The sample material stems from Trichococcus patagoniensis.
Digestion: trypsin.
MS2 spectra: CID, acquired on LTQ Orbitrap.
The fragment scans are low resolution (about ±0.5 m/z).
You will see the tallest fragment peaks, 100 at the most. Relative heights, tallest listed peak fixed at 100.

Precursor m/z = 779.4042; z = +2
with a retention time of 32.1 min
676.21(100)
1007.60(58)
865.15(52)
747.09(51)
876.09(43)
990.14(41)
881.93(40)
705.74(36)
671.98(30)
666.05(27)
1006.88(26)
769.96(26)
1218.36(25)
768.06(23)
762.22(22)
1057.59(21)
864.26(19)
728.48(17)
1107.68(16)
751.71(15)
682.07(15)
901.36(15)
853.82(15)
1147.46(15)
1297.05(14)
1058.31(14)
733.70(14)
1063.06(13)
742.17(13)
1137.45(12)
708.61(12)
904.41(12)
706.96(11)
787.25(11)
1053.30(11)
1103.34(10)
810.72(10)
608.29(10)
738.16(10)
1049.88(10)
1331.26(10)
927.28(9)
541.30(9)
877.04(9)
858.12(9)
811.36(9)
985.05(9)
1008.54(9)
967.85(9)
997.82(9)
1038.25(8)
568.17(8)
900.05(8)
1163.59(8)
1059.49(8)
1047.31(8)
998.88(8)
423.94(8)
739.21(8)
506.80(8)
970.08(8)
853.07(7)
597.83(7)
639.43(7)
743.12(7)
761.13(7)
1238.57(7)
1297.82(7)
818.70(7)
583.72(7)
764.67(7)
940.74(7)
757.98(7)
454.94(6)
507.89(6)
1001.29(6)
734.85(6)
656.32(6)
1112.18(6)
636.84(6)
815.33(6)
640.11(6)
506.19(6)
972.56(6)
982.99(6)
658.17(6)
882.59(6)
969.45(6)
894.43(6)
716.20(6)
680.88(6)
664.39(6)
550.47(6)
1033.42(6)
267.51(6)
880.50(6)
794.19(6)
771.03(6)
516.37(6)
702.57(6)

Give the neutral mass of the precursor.
Result 1556.794 Da; calc: (m/z − 1.00728) × 2.

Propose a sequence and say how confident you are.
1. LILDLNEAPASC[+57.0215]NK (99%)

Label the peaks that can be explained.
454.94 is b4 | 568.17 is b5 | 666.05 is y12(2+) | 676.21 is y6 | 682.07 is b6 | 747.09 is y7 | 769.96 is prec-H2O(2+) | 794.19 is b7-NH3 | 811.36 is b7 | 858.12 is y8-H2O | 864.26 is b8-H2O | 865.15 is b8-NH3 | 876.09 is y8 | 877.04 is y8 M+1 | 990.14 is y9 | 1033.42 is b10-NH3 | 1103.34 is y10 | 1137.45 is b11 | 1218.36 is y11 | 1331.26 is y12

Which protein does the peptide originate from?
Cof subfamily protein (Haloacid dehalogenase superfamily)/HAD superfamily hydrolase (TIGR01484 family) (C8U37_1166, A0A2T5IFU7), residues 162 to 175.

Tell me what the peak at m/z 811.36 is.
That's b7 at m/z 811.36, in other words the first 7 residues (LILDLNE), charge 1+.

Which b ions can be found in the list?
b4, b5, b6, b7 and b11.